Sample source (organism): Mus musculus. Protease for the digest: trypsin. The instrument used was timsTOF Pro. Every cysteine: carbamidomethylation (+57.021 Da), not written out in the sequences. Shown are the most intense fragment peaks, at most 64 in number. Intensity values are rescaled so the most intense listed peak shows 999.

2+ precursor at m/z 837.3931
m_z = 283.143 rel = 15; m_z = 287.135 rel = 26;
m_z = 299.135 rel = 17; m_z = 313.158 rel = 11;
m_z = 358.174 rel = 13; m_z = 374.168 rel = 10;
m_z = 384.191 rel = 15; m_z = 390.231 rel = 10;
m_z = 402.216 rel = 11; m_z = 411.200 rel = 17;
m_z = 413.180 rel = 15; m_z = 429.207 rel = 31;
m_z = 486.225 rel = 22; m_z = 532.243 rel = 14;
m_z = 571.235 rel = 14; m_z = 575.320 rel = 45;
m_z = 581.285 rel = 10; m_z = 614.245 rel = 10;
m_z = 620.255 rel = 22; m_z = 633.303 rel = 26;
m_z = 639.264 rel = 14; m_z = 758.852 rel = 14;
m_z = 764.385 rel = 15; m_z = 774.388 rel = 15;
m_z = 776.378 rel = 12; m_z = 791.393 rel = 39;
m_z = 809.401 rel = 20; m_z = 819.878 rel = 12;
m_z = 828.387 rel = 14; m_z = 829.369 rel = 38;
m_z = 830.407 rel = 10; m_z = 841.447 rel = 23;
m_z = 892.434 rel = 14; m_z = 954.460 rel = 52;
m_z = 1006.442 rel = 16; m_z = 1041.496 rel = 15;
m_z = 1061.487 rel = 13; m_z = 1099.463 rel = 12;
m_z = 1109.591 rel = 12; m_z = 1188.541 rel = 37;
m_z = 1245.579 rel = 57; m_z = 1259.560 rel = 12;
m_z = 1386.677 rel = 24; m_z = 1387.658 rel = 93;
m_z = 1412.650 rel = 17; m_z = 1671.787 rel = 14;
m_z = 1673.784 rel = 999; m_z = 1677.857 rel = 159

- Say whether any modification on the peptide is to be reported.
  Yes. Modification list: deamidation on N15.

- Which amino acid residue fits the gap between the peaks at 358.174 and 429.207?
  The interval measures 71.033 and matches alanine (A), residue mass 71.037.

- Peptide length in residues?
  16 residues in total.

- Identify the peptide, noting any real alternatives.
  TGQAAGFSYTDANKN(+0.98)K
How sure: 95%

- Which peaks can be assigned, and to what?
  287.135 b3, 358.174 b4, 390.231 y3, 411.200 b5-H2O, 429.207 b5, 486.225 b6, 575.320 y5, 633.303 b7, 791.393 y7, 828.387 prec-H2O++, 954.460 y8, 1041.496 y9, 1099.463 b11, 1188.541 y10, 1245.579 y11, 1387.658 y13, 1412.650 b14, 1673.784 prec

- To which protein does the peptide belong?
  Cytochrome c, somatic (Cycs, P62897), residues 41 to 56.